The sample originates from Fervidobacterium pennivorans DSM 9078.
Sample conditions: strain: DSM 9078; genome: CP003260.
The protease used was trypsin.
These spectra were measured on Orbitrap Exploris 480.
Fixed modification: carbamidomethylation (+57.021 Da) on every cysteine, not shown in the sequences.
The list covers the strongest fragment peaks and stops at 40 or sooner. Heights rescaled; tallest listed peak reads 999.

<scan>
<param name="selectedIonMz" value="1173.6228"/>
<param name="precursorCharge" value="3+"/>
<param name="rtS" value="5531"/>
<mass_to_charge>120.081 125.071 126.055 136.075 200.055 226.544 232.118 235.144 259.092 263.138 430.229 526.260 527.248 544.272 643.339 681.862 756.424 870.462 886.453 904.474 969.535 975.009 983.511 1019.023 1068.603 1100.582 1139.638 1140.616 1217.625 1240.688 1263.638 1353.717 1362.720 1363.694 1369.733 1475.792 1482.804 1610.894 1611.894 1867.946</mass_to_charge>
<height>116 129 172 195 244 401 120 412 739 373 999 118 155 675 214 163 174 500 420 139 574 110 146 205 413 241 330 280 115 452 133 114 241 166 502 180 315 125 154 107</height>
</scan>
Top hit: YVFQTKHPVYVLTSSGTGALETAVVNLVNPGEK [0.99]
Mods: none
Precursor error: +0.3 ppm
Stretches of unproven order: Y1-V2, F3-H7, P8-V9, T13-G18, P30-K33
Peaks accounted for: 120.081 imm. F | 136.075 imm. Y | 235.144 a(2) | 263.138 b(2) | 430.229 y(4) | 526.260 y(5)-H2O | 527.248 y(5)-NH3 | 544.272 y(5) | 643.339 y(6) | 681.862 b(11)(2+) | 756.424 y(7) | 870.462 y(8) | 886.453 b(7)-H2O | 904.474 b(7) | 969.535 y(9) | 983.511 b(18)(2+) | 1019.023 b(19)(2+) | 1068.603 y(10) | 1100.582 b(9) | 1139.638 y(11) | 1217.625 b(23)-NH3(2+) | 1240.688 y(12) | 1263.638 b(10) | 1362.720 b(11) | 1369.733 y(13) | 1475.792 b(12) | 1482.804 y(14)